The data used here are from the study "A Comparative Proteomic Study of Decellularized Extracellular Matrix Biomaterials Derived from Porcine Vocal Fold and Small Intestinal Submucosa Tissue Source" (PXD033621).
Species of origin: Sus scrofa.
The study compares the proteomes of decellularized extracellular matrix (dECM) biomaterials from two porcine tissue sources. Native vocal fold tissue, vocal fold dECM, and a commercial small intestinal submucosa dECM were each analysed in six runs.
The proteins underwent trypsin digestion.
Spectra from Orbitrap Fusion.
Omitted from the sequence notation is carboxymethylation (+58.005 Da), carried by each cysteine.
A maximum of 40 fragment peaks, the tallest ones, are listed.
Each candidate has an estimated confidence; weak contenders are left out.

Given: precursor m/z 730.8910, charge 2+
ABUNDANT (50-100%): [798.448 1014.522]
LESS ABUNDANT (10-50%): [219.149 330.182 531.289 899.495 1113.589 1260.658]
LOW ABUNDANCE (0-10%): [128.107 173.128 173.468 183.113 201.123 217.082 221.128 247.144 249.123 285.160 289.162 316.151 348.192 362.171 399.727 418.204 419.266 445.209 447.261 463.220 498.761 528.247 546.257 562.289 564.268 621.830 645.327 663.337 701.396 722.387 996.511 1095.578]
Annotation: a2+ 173.128; b2-H2O+ 183.113; b2+ 201.123; internal DT 217.082; internal FV-CO 219.149; internal TF-CO 221.128; internal FV 247.144; internal TF 249.123; y2+ 289.162; internal VDT 316.151; b3-H2O+ 330.182; b3+ 348.192; internal FVD 362.171; y7++ 399.727; y3+ 418.204; a4+ 419.266; b4+ 447.261; internal TFVD 463.220; y9-H2O++ 498.761; y4+ 531.289; b5+ 562.289; y11-H2O++ 621.830; b6-H2O+ 645.327; b6+ 663.337; y6+ 701.396; y7+ 798.448; y8+ 899.495; y9-H2O+ 996.511; y9+ 1014.522; y10-H2O+ 1095.578; y10+ 1113.589; y11+ 1260.658
Suggested sequence: VTFVDTPGIIENR 0.99
Modifications: none; Formula: C65H105N17O21; Precursor mass error: +0.2 ppm; Intensity explained: 94%; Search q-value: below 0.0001; Protein's organism: Sus scrofa; Precursor neutral mass: 1459.767 Da; Residues the ladder does not order: V1-T2, G8-I9, N12-R13